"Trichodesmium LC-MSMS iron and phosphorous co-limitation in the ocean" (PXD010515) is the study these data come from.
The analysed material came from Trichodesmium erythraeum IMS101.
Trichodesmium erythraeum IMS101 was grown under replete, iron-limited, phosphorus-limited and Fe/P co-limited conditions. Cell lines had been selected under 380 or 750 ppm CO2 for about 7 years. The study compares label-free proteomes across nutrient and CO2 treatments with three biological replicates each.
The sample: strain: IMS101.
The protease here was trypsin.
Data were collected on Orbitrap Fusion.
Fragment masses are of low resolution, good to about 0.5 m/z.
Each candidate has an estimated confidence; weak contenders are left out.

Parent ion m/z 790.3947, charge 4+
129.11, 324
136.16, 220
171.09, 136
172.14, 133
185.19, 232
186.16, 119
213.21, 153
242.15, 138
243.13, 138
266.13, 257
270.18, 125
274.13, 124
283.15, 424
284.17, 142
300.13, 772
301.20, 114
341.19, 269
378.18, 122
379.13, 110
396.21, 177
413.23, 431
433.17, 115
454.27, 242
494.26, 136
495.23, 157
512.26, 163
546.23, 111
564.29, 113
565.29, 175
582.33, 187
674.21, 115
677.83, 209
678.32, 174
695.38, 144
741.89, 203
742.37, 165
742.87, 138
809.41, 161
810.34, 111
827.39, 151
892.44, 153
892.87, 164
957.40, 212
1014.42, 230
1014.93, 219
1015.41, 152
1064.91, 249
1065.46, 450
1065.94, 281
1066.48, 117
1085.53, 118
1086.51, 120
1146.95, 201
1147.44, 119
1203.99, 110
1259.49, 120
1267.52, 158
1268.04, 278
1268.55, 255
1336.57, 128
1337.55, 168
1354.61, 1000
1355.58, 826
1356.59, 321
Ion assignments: 129.11 is y1-18, 136.16 is imm(Y), 171.09 is y3(2+), 266.13 is y2-18, 283.15 is b3-17, 284.17 is y2, 300.13 is b3, 341.19 is y3, 396.21 is b4-17, 413.23 is b4, 454.27 is y4, 494.26 is b5-18, 495.23 is b5-17, 512.26 is b5, 564.29 is y5-18, 565.29 is y5-17, 582.33 is y5, 677.83 is y12(2+), 695.38 is y6, 741.89 is y13(2+), 809.41 is y7, 827.39 is y15(2+), 892.44 is y16(2+), 1014.42 is y18(2+), 1065.46 is y19(2+), 1085.53 is y9, 1267.52 is y23(2+), 1354.61 is y12, 1355.58 is y12 13C
Candidate sequences:
#1 NGQLVIGANYTDEMGLKPGDEFNIQLGHK | near certain, 99%
Modified residues: none; Matched intensity: 59%; Bond coverage: 17 of 28; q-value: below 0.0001; Protein: SpoVT-AbrB domain-containing protein (Tery_0493, Q118X5); Residues: 95-123; Protein's organism: Trichodesmium erythraeum